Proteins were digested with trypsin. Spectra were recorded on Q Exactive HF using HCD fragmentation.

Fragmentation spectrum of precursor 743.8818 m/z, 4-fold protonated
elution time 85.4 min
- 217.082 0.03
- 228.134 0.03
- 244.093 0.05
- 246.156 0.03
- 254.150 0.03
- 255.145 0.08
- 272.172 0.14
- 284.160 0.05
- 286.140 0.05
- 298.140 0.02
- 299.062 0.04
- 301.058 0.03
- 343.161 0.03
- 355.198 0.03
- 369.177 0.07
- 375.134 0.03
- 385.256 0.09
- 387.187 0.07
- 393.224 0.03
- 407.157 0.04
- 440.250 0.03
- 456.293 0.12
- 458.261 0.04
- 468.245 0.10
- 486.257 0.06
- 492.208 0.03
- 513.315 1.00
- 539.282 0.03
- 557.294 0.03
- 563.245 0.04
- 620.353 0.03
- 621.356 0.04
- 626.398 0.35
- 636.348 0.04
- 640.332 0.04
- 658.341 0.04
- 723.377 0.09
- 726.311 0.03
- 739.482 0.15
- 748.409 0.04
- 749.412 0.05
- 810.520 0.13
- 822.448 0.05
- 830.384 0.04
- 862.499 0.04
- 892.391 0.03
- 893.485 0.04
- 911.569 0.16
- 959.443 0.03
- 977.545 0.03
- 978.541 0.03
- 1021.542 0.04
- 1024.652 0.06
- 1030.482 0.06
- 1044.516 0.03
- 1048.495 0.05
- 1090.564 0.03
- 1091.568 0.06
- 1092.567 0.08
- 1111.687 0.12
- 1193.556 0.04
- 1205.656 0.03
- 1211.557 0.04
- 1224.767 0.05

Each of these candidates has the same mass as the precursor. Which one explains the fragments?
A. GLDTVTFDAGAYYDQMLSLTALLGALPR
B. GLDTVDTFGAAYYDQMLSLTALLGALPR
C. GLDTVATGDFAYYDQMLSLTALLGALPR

Choice C (GLDTVATGDFAYYDQMLSLTALLGALPR). The counts of b and y ions that match are 16 for A, 16 for B and 19 for C.

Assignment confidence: secure
Fragment ions:
| m/z | ion |
|---|---|
| 272.172 | y2 |
| 385.256 | y3 |
| 456.293 | y4 |
| 513.315 | y5 |
| 626.398 | y6 |
| 739.482 | y7 |
| 810.520 | y8 |
| 911.569 | y9 |
| 1024.652 | y10 |
| 1111.687 | y11 |
| 1224.767 | y12 |
| 286.140 | b3 |
| 387.187 | b4 |
| 486.257 | b5 |
| 557.294 | b6 |
| 658.341 | b7 |
| 830.384 | b9 |
| 1048.495 | b11 |
| 1211.557 | b12 |
| 255.145 | y2-NH3 |
| 369.177 | b4-H2O |
| 468.245 | b5-H2O |
| 539.282 | b6-H2O |
| 640.332 | b7-H2O |
| 959.443 | b10-H2O |
| 1030.482 | b11-H2O |
| 1193.556 | b12-H2O |
| 458.261 | a5 |
| 217.082 | DT internal |
| 244.093 | DQ internal |
| 375.134 | DQM internal |
| 407.157 | YDQ internal |